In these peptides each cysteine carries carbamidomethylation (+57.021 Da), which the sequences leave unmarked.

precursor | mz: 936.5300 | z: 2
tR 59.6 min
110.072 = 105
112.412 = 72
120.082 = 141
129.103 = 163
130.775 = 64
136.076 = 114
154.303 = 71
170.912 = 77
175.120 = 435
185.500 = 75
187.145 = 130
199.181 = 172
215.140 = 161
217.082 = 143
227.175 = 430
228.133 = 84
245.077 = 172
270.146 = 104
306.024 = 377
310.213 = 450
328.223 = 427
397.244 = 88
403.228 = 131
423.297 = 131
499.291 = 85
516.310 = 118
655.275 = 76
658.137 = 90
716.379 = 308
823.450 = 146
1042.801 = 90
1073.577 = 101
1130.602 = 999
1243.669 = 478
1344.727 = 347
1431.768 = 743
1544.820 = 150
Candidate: ILTISTLGGSHYLLLDR, 0.99
PTMs: none
Molecular formula: C85H142N22O25
Calculated mass: 1871.0516 Da
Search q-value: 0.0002
Protein's organism: Homo sapiens
Observed mass: 1871.045 Da
Stretches of unproven order: T6-L7, G9-Y12, L15-D16
Marked peaks: 110.072 (Imm-H), 136.076 (Imm-Y), 175.120 (y1), 187.145 (int(LT-CO)), 199.181 (a2), 215.140 (int(LT)), 227.175 (b2), 228.133 (int(LGG)), 310.213 (b3-H2O), 328.223 (b3), 403.228 (y3), 423.297 (b4-H2O), 499.291 (y4-NH3), 516.310 (y4), 716.379 (y13²⁺), 823.450 (y15²⁺), 1073.577 (y9), 1130.602 (y10), 1243.669 (b12), 1344.727 (y12), 1431.768 (y13), 1544.820 (y14)

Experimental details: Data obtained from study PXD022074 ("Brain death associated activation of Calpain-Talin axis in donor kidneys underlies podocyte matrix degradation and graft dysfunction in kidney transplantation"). Species: Homo sapiens. Sample details: run type: fraction series; material: kidney cortex biopsy, pooled; fraction: gel slice 13. Protein cleavage by trypsin. Spectrometer: Q Exactive HF.